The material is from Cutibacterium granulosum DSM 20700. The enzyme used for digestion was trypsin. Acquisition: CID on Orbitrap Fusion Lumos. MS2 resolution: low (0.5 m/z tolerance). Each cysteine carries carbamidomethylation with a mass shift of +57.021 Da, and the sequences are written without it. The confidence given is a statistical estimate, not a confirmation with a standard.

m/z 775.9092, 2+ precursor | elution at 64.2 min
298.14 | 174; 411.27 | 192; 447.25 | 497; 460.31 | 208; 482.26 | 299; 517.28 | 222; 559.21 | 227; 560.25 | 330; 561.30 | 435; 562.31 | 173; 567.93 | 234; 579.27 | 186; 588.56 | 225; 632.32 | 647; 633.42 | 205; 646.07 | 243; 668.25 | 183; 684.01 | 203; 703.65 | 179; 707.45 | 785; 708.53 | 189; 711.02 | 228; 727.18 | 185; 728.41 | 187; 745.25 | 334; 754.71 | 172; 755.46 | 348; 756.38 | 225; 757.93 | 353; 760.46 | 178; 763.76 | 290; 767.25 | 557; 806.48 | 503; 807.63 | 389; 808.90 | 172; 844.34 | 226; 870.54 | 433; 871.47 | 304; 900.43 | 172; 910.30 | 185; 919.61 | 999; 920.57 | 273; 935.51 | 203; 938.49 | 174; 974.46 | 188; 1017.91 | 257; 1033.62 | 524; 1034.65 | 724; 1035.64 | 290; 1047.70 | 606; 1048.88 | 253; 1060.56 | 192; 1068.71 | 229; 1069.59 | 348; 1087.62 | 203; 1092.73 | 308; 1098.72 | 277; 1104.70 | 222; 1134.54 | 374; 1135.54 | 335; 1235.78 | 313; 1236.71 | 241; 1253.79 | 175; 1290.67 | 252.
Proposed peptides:
- DTVNSDIVFITAGAK (99%)
PTMs: none; Monoisotopic mass: 1549.7988 Da; Error: +3.3 ppm; Matched intensity: 46%; Bond coverage: 8 of 14; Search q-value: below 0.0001; Organism: Cutibacterium granulosum; Precursor neutral mass: 1549.804 Da
Matched peaks:
* 447.25 = y5
* 560.25 = y6
* 707.45 = y7
* 806.48 = y8
* 919.61 = y9
* 460.31 = y9^2+
* 1034.65 = y10
* 561.30 = y11^2+
* 1235.78 = y12
* 517.28 = b5
* 632.32 = b6
* 745.25 = b7
* 844.34 = b8
* 298.14 = b3-H2O
* 728.41 = b7-NH3
* 974.46 = b9-NH3
* 1087.62 = b10-NH3
* 1104.70 = b10 or y11-NH3
* 767.25 = parent-H2O^2+
* 633.42 = b6 isotope
* 708.53 = y7 isotope
* 920.57 = y9 isotope
* 1035.64 = y10 isotope
* 1236.71 = y12 isotope